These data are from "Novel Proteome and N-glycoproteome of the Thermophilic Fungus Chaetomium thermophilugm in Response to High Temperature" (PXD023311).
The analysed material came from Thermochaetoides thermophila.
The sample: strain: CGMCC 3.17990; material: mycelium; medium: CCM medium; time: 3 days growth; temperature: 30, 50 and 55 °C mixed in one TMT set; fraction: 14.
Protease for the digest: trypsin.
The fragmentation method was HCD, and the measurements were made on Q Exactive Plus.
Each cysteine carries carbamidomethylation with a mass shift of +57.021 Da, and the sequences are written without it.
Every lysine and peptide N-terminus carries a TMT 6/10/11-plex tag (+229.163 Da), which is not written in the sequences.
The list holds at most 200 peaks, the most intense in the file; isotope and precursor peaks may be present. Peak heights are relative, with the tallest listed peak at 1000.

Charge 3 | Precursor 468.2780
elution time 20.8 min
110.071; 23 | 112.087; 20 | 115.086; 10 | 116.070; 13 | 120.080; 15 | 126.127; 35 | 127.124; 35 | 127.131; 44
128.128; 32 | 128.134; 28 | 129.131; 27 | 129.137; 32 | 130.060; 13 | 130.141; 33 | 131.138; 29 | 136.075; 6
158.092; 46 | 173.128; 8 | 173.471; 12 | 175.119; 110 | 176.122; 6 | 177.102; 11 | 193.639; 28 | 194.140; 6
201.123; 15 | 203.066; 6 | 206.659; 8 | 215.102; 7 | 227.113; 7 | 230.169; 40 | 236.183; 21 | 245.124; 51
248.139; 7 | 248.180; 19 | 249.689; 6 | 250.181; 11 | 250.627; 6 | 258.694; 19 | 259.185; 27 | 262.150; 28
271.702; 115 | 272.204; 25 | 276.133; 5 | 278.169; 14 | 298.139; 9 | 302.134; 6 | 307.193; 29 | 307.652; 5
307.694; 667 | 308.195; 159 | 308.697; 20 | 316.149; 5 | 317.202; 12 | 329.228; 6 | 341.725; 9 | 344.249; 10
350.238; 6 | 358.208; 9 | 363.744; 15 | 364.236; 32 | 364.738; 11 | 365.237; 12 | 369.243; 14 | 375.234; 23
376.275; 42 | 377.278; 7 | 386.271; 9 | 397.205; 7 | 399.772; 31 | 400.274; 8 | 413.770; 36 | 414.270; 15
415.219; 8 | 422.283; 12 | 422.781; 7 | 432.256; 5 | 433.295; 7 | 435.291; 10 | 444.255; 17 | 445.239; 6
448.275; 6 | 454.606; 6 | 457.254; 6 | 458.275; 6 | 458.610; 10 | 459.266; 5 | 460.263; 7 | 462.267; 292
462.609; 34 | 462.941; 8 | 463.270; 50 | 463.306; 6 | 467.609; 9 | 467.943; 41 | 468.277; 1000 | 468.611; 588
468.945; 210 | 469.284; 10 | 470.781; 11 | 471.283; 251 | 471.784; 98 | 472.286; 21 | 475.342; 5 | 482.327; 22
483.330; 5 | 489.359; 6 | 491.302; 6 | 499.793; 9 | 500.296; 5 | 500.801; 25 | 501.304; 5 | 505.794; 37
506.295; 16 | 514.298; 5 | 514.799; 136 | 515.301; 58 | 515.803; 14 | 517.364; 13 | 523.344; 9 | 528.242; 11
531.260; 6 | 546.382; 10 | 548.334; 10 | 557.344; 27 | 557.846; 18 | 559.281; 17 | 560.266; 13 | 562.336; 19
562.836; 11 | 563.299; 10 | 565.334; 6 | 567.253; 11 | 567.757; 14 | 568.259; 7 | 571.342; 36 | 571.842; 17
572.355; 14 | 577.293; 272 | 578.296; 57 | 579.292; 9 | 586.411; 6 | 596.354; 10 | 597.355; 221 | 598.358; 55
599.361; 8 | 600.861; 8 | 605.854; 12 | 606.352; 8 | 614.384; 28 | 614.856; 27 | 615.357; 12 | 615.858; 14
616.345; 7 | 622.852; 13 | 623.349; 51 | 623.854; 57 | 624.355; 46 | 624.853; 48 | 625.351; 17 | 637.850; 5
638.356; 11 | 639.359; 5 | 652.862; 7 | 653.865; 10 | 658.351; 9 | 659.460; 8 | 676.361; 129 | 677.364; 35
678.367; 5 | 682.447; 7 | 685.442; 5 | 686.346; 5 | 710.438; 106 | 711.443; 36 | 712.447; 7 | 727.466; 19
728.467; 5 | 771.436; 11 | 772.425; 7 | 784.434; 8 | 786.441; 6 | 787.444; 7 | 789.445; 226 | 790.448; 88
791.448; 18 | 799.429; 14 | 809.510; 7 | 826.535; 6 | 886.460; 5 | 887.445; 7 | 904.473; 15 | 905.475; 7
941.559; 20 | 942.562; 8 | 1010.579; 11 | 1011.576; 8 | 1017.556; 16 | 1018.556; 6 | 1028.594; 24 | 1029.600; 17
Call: RLDIVDSLSR (99%)
PTMs: only the fixed ones; Formula: C57[13C]4H108N17[15N]O19; Error: -1.5 ppm; Intensity explained: 82%; Bonds covered: 9 of 9; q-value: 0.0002; Protein match: DM2 domain-containing protein (CTHT_0007300, G0RYN3); Protein positions: 113-122; Protein's organism: Chaetomium thermophilum; Neutral mass: 1401.812 Da
Interpreted peaks:
- y1, 175.12
- y2, 262.15
- y3, 375.23
- y4, 462.27
- y5, 577.29
- y6, 676.36
- y7, 789.45
- y8, 904.47
- y9, 1017.56
- b1, 386.27
- b1++, 193.64
- b2++, 250.18
- b3, 614.38
- b3++, 307.69
- b4, 727.47
- b4++, 364.24
- b5, 826.54
- b5++, 413.77
- b6, 941.56
- b6++, 471.28
- b7, 1028.59
- b7++, 514.80
- b8++, 571.34
- b9++, 614.86
- y1-NH3, 158.09
- y2-NH3, 245.12
- y3-NH3, 358.21
- y4-H2O, 444.26
- y4-NH3, 445.24
- y5-H2O, 559.28
- y5-NH3, 560.27
- y6-H2O, 658.35
- y7-H2O, 771.44
- y7-NH3, 772.43
- y8-H2O, 886.46
- y8-NH3, 887.45
- b2-NH3, 482.33
- b3-NH3, 597.36
- b4-NH3, 710.44
- b5-NH3, 809.51
- b7-H2O, 1010.58
- b7-H2O++, 505.79
- b8-H2O++, 562.34
- b9-H2O++, 605.85
- precursor+++, 468.28
- int(SL-CO), 173.13
- int(SL), 201.12
- int(DS), 203.07
- int(VD), 215.10
- int(DSL-H2O), 298.14
- int(VDS), 302.13
- int(DSL), 316.15
- int(IVDS), 415.22
- Imm-R-NH3, 112.09
- whole tag, 230.17
- tag reporter, 126.13
- tag reporter, 127.12
- tag reporter, 127.13
- tag reporter, 128.13
- tag reporter, 128.13
- tag reporter, 129.13
- tag reporter, 129.14
- tag reporter, 130.14
- tag reporter, 131.14
- y1 isotope, 176.12
- b1++ isotope, 194.14
- b3++ isotope, 308.20
- b3++ 2nd isotope, 308.70
- b4++ isotope, 364.74
- b5++ isotope, 414.27
- y4 isotope, 463.27
- precursor+++ isotope, 468.61
- precursor+++ 2nd isotope, 468.95
- precursor+++ 3rd isotope, 469.28
- b6++ isotope, 471.78
- b6++ 2nd isotope, 472.29
- b2-NH3 isotope, 483.33
- b7-H2O++ isotope, 506.30
- b7++ isotope, 515.30
- b7++ 2nd isotope, 515.80
- b8-H2O++ isotope, 562.84
- b8++ isotope, 571.84
- y5 isotope, 578.30
- b3-NH3 isotope, 598.36
- b3-NH3 2nd isotope, 599.36
- b9-H2O++ isotope, 606.35
- b9++ isotope, 615.36
- b9++ 2nd isotope, 615.86
- y6 isotope, 677.36
- y6 2nd isotope, 678.37
- b4-NH3 isotope, 711.44
- b4-NH3 2nd isotope, 712.45
- b4 isotope, 728.47
- y7 isotope, 790.45
- y7 2nd isotope, 791.45
- y8 isotope, 905.48
- b6 isotope, 942.56
- b7-H2O isotope, 1011.58
- y9 isotope, 1018.56
- b7 isotope, 1029.60